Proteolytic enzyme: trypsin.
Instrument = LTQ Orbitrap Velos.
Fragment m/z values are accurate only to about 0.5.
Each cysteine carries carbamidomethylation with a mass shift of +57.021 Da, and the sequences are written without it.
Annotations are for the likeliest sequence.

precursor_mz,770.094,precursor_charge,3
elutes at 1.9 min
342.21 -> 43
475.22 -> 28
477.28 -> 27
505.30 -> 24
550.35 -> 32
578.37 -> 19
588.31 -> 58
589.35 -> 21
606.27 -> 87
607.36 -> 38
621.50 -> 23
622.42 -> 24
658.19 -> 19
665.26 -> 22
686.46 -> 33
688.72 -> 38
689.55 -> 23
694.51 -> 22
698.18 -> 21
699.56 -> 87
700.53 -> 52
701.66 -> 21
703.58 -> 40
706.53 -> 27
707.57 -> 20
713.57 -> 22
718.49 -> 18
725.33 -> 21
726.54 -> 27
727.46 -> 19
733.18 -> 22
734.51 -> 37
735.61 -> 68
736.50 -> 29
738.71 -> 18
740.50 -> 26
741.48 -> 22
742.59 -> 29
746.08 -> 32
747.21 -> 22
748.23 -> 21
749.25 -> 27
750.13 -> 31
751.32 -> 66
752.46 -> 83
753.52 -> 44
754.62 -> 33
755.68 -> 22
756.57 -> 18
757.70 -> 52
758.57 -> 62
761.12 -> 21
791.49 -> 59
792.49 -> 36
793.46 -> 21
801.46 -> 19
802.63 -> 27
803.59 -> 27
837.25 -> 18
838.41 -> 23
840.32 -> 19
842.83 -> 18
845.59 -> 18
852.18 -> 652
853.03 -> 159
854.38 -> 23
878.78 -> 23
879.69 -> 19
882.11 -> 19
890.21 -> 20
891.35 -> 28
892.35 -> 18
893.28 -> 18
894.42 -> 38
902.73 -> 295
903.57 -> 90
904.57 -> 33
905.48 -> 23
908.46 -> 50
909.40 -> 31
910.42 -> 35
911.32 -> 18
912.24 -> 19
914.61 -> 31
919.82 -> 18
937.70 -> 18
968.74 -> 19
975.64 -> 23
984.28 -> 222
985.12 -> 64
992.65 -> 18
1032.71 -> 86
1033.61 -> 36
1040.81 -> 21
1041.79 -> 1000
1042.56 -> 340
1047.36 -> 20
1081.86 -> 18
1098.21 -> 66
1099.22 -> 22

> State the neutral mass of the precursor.
Using (m/z − 1.00728) × 3, the mass is 2307.260 Da.

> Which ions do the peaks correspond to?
{"b(3)": 342.21, "b(4)": 505.30, "b(5)": 606.27, "b(5) 13C": 607.36, "y(6)": 686.46, "y(15)^2+": 852.18, "y(16)^2+": 902.73, "y(8)": 914.61, "y(17)^2+": 984.28, "y(18)-H2O^2+": 1032.71, "y(18)^2+": 1041.79}

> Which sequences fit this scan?
1. LLDYTPAEIQHLIDLAIELK (99%)

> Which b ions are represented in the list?
b3, b4 and b5.

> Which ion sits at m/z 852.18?
The peak at m/z 852.18 belongs to y(15)^2+, i.e. the last 15 residues (PAEIQHLIDLAIELK), charge 2+.

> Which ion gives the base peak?
The annotation at m/z 1041.79 is y(18)^2+, which stands for the last 18 residues (DYTPAEIQHLIDLAIELK), charge 2+.

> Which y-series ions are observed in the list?
y6, y8, y15, y16, y17 and y18.